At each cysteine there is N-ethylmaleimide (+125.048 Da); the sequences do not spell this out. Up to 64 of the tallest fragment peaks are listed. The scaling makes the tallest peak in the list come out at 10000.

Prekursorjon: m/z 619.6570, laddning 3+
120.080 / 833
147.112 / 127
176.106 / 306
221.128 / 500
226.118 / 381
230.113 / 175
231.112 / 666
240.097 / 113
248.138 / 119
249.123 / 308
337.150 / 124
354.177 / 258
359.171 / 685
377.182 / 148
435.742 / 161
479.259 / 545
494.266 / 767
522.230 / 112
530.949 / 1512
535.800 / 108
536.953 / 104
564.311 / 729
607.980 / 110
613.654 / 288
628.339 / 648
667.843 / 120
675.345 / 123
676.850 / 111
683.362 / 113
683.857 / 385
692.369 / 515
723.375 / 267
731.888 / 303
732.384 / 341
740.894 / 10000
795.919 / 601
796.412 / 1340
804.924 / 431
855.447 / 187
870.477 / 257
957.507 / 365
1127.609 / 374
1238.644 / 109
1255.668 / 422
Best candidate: FTQPQQGLSPRPTGGSAK
Confidence in the match: 99%
Other possibilities: none
Precursor error: -2.6 ppm
Share of listed intensity explained: 88%
Backbone bonds with an ion: 10 of 17
Species: Rhodotorula toruloides
Precursor neutral mass: 1855.949 Da
Residues the ladder does not order: P10-A17
Peaks accounted for:
imm. F: 120.080
y1: 147.112
a2: 221.128
internal-QP: 226.118
internal-TQ: 230.113
b2-H2O: 231.112
b2: 249.123
internal-QPQ: 354.177
b3-H2O: 359.171
b3: 377.182
y9++: 435.742
y10++: 479.259
y15+++: 494.266
y11++: 535.800
y16+++: 536.953
y12++: 564.311
precursor-H2O+++: 613.654
y13++: 628.339
y14-H2O++: 683.362
y14-NH3++: 683.857
y14++: 692.369
y15-H2O++: 731.888
y15-NH3++: 732.384
y15++: 740.894
y16-H2O++: 795.919
y16-NH3++: 796.412
y16++: 804.924
y17++: 855.447
y9: 870.477
y10: 957.507
y12: 1127.609
y13-NH3: 1238.644
y13: 1255.668

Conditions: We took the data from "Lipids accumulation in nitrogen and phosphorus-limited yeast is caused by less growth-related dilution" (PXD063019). Species in the dataset: Yarrowia lipolytica and Rhodotorula toruloides. The sample: strain: IFO0880; material: cells; method: label-free data-dependent acquisition, Orbitrap Fusion Lumos. Proteins were subjected to digestion with trypsin. Fragmented using HCD.